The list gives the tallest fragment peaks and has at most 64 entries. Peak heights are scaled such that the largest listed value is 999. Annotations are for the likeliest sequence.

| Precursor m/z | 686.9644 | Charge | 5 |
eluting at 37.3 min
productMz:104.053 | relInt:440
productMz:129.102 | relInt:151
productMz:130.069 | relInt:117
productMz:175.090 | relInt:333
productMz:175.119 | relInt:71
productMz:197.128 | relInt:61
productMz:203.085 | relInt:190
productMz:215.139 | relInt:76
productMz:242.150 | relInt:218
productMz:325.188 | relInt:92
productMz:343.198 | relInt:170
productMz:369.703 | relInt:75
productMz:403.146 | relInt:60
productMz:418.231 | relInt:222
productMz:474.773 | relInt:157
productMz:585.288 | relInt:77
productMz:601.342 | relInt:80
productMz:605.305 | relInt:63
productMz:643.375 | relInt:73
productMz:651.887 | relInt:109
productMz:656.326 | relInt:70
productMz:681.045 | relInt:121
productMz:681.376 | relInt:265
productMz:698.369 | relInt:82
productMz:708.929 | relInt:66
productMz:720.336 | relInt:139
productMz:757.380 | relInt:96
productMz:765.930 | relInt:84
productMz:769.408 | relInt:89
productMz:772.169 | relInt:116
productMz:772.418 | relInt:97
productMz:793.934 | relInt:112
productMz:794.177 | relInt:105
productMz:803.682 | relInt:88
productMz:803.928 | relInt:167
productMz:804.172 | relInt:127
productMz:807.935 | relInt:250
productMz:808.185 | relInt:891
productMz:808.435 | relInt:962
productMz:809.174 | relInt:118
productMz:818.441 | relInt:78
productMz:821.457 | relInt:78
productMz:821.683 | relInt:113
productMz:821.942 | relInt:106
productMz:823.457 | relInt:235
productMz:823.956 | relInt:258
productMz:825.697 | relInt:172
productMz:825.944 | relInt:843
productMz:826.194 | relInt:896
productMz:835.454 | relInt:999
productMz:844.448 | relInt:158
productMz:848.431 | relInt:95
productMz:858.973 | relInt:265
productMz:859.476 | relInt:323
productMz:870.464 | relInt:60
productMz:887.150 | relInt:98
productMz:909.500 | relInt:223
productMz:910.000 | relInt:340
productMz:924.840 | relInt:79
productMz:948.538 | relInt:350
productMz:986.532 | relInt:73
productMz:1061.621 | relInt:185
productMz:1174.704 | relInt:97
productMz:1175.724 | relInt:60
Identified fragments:
175.119	y1 +R
605.305	y5
720.336	y6 +D
848.431	y7 +K
681.045	y17+++
757.380	y19+++ +ND
203.085	b2 +MA
175.090	a2
104.053	immonium M
681.376	y17+++ 13C
First choice: MAGSGANALKFINDLHDRVKPSFLKDMEAVR
Probability: 0.60
Measured neutral mass: 3429.786 Da

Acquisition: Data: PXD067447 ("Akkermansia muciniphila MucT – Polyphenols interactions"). The material is from Akkermansia muciniphila ATCC BAA-835. Sample conditions: strain: MucT (ATCC BAA-835); material: cells; medium: basal medium; treatment: vehicle control; time: 21 h. Proteins were cut into peptides with trypsin. Data were collected with HCD fragmentation on Orbitrap Exploris 480.